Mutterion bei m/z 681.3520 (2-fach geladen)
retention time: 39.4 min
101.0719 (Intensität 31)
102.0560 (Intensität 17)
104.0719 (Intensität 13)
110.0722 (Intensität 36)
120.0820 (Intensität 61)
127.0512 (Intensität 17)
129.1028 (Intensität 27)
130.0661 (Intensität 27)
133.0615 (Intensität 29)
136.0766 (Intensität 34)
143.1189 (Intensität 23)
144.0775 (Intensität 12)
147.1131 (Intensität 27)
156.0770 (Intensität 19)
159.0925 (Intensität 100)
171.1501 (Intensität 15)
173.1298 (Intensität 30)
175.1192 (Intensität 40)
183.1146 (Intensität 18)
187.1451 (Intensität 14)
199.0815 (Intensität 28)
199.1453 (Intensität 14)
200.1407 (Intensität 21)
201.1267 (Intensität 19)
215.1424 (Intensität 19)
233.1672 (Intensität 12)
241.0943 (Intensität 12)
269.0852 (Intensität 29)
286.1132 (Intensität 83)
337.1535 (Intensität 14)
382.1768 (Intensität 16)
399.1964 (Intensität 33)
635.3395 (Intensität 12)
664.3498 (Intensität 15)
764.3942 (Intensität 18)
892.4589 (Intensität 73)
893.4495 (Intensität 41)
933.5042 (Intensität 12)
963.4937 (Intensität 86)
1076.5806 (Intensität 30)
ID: (cam)-NNLAGAEELFAR (45%) or something else (55%)
Precursor neutral mass: 1360.689 Da
Interpreted peaks:
101.0719 (Intensität 31) <none>
102.0560 (Intensität 17) <imm E>
104.0719 (Intensität 13) <none>
110.0722 (Intensität 36) <none>
120.0820 (Intensität 61) <imm F>
127.0512 (Intensität 17) <none>
129.1028 (Intensität 27) <none>
130.0661 (Intensität 27) <none>
133.0615 (Intensität 29) <none>
136.0766 (Intensität 34) <none>
143.1189 (Intensität 23) <none>
144.0775 (Intensität 12) <a1>
147.1131 (Intensität 27) <none>
156.0770 (Intensität 19) <none>
159.0925 (Intensität 100) <none>
171.1501 (Intensität 15) <none>
173.1298 (Intensität 30) <none>
175.1192 (Intensität 40) <y1>
183.1146 (Intensität 18) <none>
187.1451 (Intensität 14) <none>
199.0815 (Intensität 28) <none>
199.1453 (Intensität 14) <none>
200.1407 (Intensität 21) <none>
201.1267 (Intensität 19) <none>
215.1424 (Intensität 19) <none>
233.1672 (Intensität 12) <none>
241.0943 (Intensität 12) <none>
269.0852 (Intensität 29) <b2-NH3>
286.1132 (Intensität 83) <b2>
337.1535 (Intensität 14) <none>
382.1768 (Intensität 16) <b3-NH3>
399.1964 (Intensität 33) <b3>
635.3395 (Intensität 12) <y5>
664.3498 (Intensität 15) <none>
764.3942 (Intensität 18) <y6>
892.4589 (Intensität 73) <y8>
893.4495 (Intensität 41) <none>
933.5042 (Intensität 12) <none>
963.4937 (Intensität 86) <y9>
1076.5806 (Intensität 30) <y10>

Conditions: Material from Homo sapiens was analysed. Sample conditions: material: kidney biopsy, formalin-fixed paraffin-embedded; clinical group: focal segmental glomerulosclerosis (children). Digestion protease: trypsin. The instrument was Q Exactive HF, and the fragmentation method was HCD.